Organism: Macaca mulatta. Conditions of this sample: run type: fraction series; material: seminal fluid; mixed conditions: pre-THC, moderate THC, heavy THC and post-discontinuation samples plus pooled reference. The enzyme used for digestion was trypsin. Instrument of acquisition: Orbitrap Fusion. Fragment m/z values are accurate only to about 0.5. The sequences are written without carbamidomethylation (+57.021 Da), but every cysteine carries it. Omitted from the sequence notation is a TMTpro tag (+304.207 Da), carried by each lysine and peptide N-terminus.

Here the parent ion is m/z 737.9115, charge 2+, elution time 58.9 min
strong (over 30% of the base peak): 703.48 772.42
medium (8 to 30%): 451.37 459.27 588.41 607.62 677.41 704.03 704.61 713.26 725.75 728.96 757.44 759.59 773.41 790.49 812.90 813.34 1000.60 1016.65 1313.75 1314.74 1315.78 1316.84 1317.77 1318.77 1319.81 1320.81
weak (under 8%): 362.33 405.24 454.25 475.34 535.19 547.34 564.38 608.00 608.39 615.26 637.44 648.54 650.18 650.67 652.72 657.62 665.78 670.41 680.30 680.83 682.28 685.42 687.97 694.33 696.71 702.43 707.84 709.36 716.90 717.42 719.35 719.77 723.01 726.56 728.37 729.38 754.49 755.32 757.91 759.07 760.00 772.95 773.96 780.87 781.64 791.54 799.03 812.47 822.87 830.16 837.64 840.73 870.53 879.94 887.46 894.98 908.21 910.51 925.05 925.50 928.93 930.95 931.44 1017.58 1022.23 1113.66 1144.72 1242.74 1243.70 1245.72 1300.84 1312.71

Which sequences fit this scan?
1. GLIDSPEGAVGR (0.99)

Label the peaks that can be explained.
b1: 362.33
y5: 459.27
b2: 475.34
b3 or y6: 588.41
b4: 703.48
p-H2O++: 728.96
y8-H2O: 754.49
y8: 772.42
b5: 790.49
b5 iso1: 791.54
y10: 1000.60
b7: 1016.65
b7 iso1: 1017.58
y11: 1113.66
b9: 1144.72
b10: 1243.70
b11: 1300.84

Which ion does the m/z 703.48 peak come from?
The identity of the m/z 703.48 peak is b4: the first 4 residues (GLID), charge 1+.